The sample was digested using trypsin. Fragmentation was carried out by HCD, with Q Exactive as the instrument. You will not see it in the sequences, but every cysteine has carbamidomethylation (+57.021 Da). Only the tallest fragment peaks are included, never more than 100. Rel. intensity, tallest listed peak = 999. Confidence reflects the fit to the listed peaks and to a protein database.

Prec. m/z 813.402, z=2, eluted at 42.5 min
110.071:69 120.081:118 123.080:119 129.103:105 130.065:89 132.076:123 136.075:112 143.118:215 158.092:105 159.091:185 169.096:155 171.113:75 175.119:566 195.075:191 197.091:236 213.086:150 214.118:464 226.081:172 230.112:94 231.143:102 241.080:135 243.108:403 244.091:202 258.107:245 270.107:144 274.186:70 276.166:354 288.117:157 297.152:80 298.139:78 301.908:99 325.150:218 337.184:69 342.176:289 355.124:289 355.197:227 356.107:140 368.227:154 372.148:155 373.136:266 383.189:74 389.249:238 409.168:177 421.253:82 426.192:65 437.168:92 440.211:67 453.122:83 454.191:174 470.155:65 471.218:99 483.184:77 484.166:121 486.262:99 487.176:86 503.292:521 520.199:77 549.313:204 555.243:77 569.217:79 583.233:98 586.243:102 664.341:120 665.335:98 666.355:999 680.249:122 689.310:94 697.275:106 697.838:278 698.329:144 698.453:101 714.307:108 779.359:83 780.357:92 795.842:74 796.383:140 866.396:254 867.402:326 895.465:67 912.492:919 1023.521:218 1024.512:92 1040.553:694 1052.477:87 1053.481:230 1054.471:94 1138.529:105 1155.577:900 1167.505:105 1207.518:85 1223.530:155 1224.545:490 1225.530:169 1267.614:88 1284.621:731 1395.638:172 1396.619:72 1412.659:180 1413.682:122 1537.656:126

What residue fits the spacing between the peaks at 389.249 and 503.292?
The spacing comes out at 114.043. That corresponds to asparagine (N), residue mass 114.043.

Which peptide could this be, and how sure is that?
VNQEN(deam)QVFYNLTR (secure, 99%)

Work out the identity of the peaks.
* 120.08 = imm(F)
* 136.08 = imm(Y)
* 158.09 = y1-NH3
* 175.12 = y1
* 197.09 = b2-NH3
* 214.12 = b2
* 230.11 = internal-QE-CO
* 243.11 = internal-NQ
* 244.09 = internal-N(deam)Q
* 258.11 = internal-QE
* 276.17 = y2
* 325.15 = b3-NH3
* 342.18 = b3
* 355.12 = internal-QEN(deam)-H2O
* 372.15 = internal-NQE
* 373.14 = internal-QEN(deam)
* 389.25 = y3
* 454.19 = b4-NH3
* 471.22 = b4
* 486.26 = y4-NH3
* 487.18 = internal-NQEN(deam)
* 503.29 = y4
* 569.22 = b5-NH3
* 586.24 = b5
* 666.36 = y5
* 697.28 = b6-NH3
* 697.84 = y11-H2O(2+)
* 698.33 = y11-NH3(2+)
* 714.31 = b6
* 895.47 = y7-NH3
* 912.49 = y7
* 1023.52 = y8-NH3
* 1040.55 = y8
* 1155.58 = y9
* 1284.62 = y10
* 1395.64 = y11-NH3

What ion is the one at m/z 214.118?
The peak at m/z 214.118 is assigned to b2, which represents the first 2 residues (VN), charge 1+.

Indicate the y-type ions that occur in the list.
y1, y2, y3, y4, y5, y7, y8, y9 and y10.

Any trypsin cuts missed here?
No site was missed.